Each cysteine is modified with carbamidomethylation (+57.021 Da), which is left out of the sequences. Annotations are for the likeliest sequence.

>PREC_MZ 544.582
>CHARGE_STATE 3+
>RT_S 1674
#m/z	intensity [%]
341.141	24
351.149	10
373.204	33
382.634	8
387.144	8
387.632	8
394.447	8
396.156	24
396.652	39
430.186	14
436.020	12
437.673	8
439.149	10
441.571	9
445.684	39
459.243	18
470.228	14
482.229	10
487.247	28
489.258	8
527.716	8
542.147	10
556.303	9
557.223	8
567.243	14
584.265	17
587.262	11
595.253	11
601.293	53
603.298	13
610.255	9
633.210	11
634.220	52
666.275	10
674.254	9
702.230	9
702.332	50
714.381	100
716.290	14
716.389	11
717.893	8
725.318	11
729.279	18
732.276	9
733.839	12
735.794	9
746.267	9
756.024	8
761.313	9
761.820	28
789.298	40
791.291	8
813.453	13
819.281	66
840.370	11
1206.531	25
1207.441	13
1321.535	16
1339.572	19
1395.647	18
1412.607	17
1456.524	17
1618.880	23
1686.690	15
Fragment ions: 373.204 y3; 487.247 y4; 601.293 y5; 714.381 y6; 813.453 y7; 633.210 b5; 819.281 b6; 470.228 y4-NH3; 584.265 y5-NH3; 1339.572 b11-NH3; 791.291 a6
Candidates, best first:
- GYDHCWVLNNPEK - 0.99
PTMs: only the fixed ones | Calculated monoisotopic mass: 1630.7198 Da | Explained intensity: 30% | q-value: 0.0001 | Neutral mass: 1630.724 Da | Stretches of unproven order: G1-C5, P11-K13

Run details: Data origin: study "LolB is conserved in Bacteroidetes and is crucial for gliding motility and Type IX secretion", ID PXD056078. This one is from Flavobacterium johnsoniae. Proteolysis: trypsin. For these measurements the instrument was timsTOF Pro.